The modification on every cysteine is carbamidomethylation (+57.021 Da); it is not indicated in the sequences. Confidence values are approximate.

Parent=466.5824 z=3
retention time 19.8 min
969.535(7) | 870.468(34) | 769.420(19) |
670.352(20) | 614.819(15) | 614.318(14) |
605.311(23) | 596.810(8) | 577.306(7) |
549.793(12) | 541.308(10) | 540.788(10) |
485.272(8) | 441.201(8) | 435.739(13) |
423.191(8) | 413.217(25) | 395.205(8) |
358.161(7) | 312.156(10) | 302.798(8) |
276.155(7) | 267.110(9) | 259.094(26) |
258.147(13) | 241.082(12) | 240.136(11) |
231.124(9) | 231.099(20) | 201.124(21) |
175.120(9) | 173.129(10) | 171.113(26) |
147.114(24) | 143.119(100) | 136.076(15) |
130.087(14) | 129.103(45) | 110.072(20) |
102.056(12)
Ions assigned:
- 147.114: y1+ +K
- 276.155: y2+ +E
- 413.217: y3+ +H
- 541.308: y4+ +K
- 670.352: y5+ +E
- 769.420: y6+ +V
- 870.468: y7+ +T
- 435.739: y7++
- 969.535: y8+ +V
- 485.272: y8++
- 549.793: y9++ +E
- 614.318: y10++ +E
- 171.113: b2+ +AV
- 129.103: y1-H2O+
- 130.087: y1-NH3+
- 258.147: y2-H2O+
- 395.205: y3-H2O+
- 540.788: y9-H2O++
- 605.311: y10-H2O++
- 143.119: a2+
- 173.129: int. VT-CO
- 201.124: int. VT
- 231.099: int. EE-CO
- 241.082: int. EE-H2O
- 259.094: int. EE
- 267.110: int. HE
- 358.161: int. VEE
- 102.056: immonium E
- 110.072: immonium H
- 614.819: y10++ isotope
Candidate: AVEEVTVEKHEK
ID confidence: high
Other candidates: none found
Formula: C60H100N16O22
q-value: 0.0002
From protein: Tight junction protein ZO-1 (Tjp1, A0A0G2K2P5)
Residues: 366-377
Taxon: Rattus norvegicus
Neutral mass: 1396.725 Da
Residues whose order the peaks leave open: A1-V2

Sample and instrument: The study's record names Mus musculus and Rattus norvegicus. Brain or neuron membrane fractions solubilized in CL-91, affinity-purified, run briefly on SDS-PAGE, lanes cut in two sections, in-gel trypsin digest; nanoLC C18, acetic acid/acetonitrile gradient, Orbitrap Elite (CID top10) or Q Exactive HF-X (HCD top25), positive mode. Proteins were digested with trypsin. Ions fragmented via HCD.